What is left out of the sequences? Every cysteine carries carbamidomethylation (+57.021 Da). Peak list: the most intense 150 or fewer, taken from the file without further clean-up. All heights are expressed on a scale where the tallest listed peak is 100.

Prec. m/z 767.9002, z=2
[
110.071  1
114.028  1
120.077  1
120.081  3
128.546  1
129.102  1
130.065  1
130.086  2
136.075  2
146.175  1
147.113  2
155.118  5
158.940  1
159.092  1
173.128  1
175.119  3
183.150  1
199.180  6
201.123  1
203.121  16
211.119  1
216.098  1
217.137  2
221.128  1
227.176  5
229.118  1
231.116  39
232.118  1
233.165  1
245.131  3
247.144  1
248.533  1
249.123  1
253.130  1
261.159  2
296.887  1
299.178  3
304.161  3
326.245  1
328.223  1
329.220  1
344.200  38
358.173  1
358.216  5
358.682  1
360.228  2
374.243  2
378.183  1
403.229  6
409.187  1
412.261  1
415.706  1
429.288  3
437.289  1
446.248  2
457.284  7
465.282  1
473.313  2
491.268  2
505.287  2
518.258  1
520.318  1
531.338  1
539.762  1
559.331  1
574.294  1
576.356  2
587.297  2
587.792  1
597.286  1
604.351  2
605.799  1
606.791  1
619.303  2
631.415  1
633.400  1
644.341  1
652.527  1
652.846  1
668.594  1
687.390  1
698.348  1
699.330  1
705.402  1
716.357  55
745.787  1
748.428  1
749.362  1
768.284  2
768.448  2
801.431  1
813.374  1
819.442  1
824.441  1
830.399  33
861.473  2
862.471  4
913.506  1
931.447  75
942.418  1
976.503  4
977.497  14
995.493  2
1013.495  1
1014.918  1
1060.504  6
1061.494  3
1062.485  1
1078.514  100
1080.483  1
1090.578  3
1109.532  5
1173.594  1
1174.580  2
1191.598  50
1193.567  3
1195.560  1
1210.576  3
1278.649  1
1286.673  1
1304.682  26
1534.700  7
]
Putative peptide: VMLLFTNPTDVER
Certainty: near certain
Not ruled out: none
Mods: none | Chemical formula: C68H111N17O21S | Mass error: -0.2 ppm | Intensity explained: 83% | Backbone bonds with an ion: 11 of 12 | Observed mass: 1533.786 Da | Residues whose order the peaks leave open: V1-M2
Identified fragments: 175.119 y(1); 304.161 y(2); 403.229 y(3); 518.258 y(4); 619.303 y(5); 716.357 y(6); 358.682 y(6)++; 830.399 y(7); 415.706 y(7)++; 931.447 y(8); 1078.514 y(9); 539.762 y(9)++; 1191.598 y(10); 1304.682 y(11); 652.846 y(11)++; 231.116 b(2); 344.200 b(3); 457.284 b(4); 604.351 b(5); 705.402 b(6); 819.442 b(7); 698.348 y(6)-H2O; 699.330 y(6)-NH3; 813.374 y(7)-NH3; 1060.504 y(9)-H2O; 1061.494 y(9)-NH3; 1173.594 y(10)-H2O; 1174.580 y(10)-NH3; 587.297 y(10)-H2O++; 1286.673 y(11)-H2O; 687.390 b(6)-H2O; 801.431 b(7)-H2O; 203.121 a(2); 429.288 a(4); 576.356 a(5); 199.180 int(LL-CO); 201.123 int(VE-CO); 216.098 int(TN); 217.137 int(ML-CO); 221.128 int(FT-CO); 227.176 int(LL); 229.118 int(VE); 233.165 int(LF-CO); 245.131 int(ML); 249.123 int(FT); 261.159 int(LF); 358.216 int(MLL); 374.243 int(LLF); 505.287 int(MLLF); 120.081 immonium F; 232.118 b(2) 13C

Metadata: Proteolytic enzyme: trypsin. Instrument = Orbitrap Fusion Lumos. Processing: isotope clusters collapsed and converted to charge 1; other peaks left as measured.